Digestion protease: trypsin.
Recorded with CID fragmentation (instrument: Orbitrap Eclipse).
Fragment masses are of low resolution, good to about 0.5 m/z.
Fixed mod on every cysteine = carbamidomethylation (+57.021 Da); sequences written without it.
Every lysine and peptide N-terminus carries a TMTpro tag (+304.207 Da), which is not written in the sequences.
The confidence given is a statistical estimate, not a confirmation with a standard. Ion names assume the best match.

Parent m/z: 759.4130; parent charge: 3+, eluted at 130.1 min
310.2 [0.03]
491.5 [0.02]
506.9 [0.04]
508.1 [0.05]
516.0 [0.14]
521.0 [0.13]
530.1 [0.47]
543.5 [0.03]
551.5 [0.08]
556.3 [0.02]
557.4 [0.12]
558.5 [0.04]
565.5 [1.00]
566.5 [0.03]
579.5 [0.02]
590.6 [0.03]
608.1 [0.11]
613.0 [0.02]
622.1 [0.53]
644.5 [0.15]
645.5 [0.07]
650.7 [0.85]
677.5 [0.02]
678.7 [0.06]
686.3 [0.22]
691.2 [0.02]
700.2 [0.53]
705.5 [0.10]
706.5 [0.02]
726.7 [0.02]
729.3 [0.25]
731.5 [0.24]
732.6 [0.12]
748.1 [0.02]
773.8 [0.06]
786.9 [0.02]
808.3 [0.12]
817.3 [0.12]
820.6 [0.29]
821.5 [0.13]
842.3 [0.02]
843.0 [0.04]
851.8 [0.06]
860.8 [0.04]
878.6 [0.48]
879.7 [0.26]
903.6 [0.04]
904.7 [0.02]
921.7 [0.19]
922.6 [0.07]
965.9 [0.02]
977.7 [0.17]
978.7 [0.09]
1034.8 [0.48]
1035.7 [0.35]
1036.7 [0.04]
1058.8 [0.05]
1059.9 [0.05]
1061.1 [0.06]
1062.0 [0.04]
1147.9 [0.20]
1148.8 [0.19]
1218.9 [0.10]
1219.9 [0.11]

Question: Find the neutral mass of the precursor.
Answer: The calculation (m/z − 1.00728) × 3 returns 2275.217 Da.

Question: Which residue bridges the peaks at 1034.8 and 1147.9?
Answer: They sit 113.1 apart, and that matches leucine or isoleucine (L/I) (residue mass 113.1).

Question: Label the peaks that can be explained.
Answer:
- 491.5: b_1
- 530.1: b_6^2
- 557.4: y_5
- 558.5: y_5 M+1
- 565.5: b_7^2
- 590.6: b_2
- 622.1: b_8^2
- 644.5: y_6
- 645.5: y_6 M+1
- 650.7: b_9^2
- 677.5: a_3
- 678.7: y_13^2
- 700.2: b_10^2
- 705.5: b_3
- 706.5: b_3 M+1
- 729.3: y_14^2
- 731.5: y_7
- 732.6: y_7 M+1
- 773.8: b_11^2
- 808.3: b_12-H2O^2
- 817.3: b_12^2
- 820.6: b_4
- 821.5: b_4 M+1
- 878.6: y_8
- 879.7: y_8 M+1
- 903.6: b_5-H2O
- 904.7: b_5-H2O M+1
- 921.7: b_5
- 922.6: b_5 M+1
- 965.9: b_15^2
- 977.7: y_9
- 978.7: y_9 M+1
- 1034.8: y_10
- 1035.7: y_10 M+1
- 1147.9: y_11
- 1218.9: y_12

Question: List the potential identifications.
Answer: WVDDTHALGVFSSPITAR
Est. probability: 90%

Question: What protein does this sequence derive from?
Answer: Coiled-coil domain-containing protein R3HCC1L (R3HCC1L, Q7Z5L2), residues 676 to 693.

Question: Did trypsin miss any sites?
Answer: No.

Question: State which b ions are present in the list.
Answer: b1, b2, b3, b4, b5, b6, b7, b8, b9, b10, b11, b12 and b15.